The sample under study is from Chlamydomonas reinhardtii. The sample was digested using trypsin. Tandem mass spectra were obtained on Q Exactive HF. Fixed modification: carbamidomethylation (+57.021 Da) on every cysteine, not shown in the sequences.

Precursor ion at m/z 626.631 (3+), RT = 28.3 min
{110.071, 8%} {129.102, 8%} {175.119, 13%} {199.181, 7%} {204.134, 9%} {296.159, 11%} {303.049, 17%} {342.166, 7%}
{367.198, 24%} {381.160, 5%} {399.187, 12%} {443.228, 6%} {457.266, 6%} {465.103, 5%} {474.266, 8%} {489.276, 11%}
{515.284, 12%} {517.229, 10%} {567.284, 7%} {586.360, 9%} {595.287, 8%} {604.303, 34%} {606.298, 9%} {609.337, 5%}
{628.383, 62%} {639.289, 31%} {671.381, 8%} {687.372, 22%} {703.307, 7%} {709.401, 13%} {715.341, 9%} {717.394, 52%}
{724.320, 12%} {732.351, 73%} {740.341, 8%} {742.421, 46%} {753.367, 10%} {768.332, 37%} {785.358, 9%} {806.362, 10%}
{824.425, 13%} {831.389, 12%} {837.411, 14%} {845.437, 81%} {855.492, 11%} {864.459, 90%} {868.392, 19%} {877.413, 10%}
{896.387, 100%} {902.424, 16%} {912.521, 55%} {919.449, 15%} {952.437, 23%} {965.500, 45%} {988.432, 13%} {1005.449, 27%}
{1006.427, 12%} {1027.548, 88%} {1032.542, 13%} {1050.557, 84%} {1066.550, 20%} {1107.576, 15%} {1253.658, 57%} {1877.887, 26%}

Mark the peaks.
[(896.387, "b7"), (845.437, "y7"), (732.351, "y6"), (768.332, "b6"), (639.289, "b5"), (1877.887, "parent"), (868.392, "a7"), (175.119, "y1"), (517.229, "b8²⁺"), (110.071, "imm(H)"), (474.266, "y4"), (740.341, "a6")]

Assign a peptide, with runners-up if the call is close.
FRYGDEQHLEEALDR [secure, 99%]

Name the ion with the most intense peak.
m/z 896.387: b7, the first 7 residues (FRYGDEQ), charge 1+.

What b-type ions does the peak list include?
b5, b6, b7 and b8.

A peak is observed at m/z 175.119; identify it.
The ion at m/z 175.119 is y1, corresponding to the last residue (R), charge 1+.